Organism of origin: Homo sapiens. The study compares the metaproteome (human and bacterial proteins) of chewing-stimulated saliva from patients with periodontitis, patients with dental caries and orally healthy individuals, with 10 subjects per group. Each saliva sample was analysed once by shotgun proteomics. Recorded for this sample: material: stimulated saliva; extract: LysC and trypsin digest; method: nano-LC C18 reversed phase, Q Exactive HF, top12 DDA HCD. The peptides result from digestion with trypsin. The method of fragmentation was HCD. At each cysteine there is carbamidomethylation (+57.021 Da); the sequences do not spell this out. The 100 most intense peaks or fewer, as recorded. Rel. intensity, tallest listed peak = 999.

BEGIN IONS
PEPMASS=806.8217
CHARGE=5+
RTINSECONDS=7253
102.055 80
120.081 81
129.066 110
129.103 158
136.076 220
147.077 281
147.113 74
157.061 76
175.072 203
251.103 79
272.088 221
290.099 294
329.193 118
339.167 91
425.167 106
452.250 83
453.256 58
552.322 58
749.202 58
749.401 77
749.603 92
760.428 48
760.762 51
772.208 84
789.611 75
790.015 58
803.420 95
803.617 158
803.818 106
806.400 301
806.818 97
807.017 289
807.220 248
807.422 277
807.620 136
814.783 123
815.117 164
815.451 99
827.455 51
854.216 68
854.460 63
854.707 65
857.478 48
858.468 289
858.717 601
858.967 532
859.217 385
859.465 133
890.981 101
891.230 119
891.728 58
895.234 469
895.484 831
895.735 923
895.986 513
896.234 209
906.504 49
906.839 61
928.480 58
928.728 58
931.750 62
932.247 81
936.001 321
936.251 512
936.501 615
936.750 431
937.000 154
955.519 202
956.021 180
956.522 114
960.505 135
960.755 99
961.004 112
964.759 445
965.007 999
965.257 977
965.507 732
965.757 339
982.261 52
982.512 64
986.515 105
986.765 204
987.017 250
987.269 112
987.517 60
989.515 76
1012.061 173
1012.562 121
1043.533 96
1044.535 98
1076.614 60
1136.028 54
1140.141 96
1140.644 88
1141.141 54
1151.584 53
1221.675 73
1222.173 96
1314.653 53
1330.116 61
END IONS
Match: SSDYFGNGRVTEFKYGAKLGTVIRKWNGEKMSYLK, 0.90
Mods: none
Error: +3.7 ppm
Order not shown by the fragments: Y4-E12, G16-K18, G20-L34
Peak labels: 290.099 b3 | 807.017 parent^5 13C | 147.077 a2 | 807.422 parent^5 13C3 | 807.220 parent^5 13C2 | 272.088 b3-18 | 136.076 imm(Y) | 175.072 b2 | 955.519 y16^2 | 956.021 y16^2 13C | 1012.061 y17^2 | 815.117 y21^3 13C | 129.103 y1-18 | 803.617 parent-17^5 13C | 814.783 y21^3 | 1012.562 y17^2 13C | 956.522 y16^2 13C2 | 803.818 parent-17^5 13C2 | 815.451 y21^3 13C2 | 806.818 parent^5 | 1222.173 y21^2 13C | 1140.141 y20^2 | 803.420 parent-17^5 | 1140.644 y20^2 13C | 120.081 imm(F) | 102.055 imm(E) | 157.061 b2-18 | 147.113 y1 | 1221.675 y21^2 | 906.839 y23^3 13C | 1141.141 y20^2 13C2 | 760.762 y20^3 13C | 906.504 y23^3 | 857.478 y22^3 | 760.428 y20^3